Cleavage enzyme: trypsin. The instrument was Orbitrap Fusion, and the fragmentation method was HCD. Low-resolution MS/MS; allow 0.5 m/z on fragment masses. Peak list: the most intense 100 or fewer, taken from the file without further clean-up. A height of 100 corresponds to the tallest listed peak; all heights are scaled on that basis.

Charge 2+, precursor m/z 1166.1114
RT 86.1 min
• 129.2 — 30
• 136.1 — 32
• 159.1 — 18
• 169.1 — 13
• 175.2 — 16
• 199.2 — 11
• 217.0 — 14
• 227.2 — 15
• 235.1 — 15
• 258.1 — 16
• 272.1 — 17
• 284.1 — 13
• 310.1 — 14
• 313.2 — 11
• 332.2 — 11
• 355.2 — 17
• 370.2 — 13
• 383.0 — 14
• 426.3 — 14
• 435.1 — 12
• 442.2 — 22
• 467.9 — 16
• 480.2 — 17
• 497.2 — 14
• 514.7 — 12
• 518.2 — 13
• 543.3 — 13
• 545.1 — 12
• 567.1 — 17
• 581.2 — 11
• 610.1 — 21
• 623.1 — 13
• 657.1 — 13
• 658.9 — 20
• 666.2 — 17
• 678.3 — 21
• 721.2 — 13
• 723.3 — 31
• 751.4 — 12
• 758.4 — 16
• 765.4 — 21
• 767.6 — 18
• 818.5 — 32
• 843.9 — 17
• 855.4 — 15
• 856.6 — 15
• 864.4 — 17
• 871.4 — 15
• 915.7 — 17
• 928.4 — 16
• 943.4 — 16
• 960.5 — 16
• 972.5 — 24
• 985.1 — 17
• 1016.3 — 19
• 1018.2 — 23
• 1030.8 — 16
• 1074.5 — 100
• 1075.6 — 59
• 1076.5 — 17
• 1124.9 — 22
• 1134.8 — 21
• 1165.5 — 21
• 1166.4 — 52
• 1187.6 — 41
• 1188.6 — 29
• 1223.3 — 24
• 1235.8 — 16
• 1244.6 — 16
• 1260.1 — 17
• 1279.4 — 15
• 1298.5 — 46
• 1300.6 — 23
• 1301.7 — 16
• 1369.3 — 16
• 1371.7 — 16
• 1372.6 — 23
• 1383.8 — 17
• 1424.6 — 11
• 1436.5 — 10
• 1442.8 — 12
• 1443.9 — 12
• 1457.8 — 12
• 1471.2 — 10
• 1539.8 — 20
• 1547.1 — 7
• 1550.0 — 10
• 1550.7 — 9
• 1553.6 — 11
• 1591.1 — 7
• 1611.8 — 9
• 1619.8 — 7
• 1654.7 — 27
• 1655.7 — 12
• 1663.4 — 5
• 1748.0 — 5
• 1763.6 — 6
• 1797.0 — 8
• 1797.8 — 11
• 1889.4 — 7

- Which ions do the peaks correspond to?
  y2 +YK = 310.1, y4 +AV = 480.2, y5 +T = 581.2, y6 +P = 678.3, y8 +GE = 864.4, y10 +PL = 1074.5, y11 +L = 1187.6, y12 +L = 1300.6, y13 +A = 1371.7, y14 +A = 1442.8, y17 +PEQ = 1797.0, y19 2+ +FS = 1016.3, b9-H2O = 871.4, b10-NH3 = 943.4, b10 or y9-NH3 = 960.5, Y immonium = 136.1, y10 isotope = 1075.6, y11 isotope = 1188.6, y12 isotope = 1301.7, y14 isotope = 1443.9

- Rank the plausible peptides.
  - AAASFSPEQAALLPLGEPTAVYK | 0.99

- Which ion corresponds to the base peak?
  m/z 1074.5 corresponds to y10, i.e. the last 10 residues (PLGEPTAVYK), charge 1+.

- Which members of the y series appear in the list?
  y2, y4, y5, y6, y8, y10, y11, y12, y13, y14, y17 and y19.

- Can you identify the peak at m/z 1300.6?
  m/z 1300.6 is identified as y12, representing the last 12 residues (LLPLGEPTAVYK), charge 1+.

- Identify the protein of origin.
  Transcription factor SOX-4 (Sox4, Q06831), residues 208 to 230.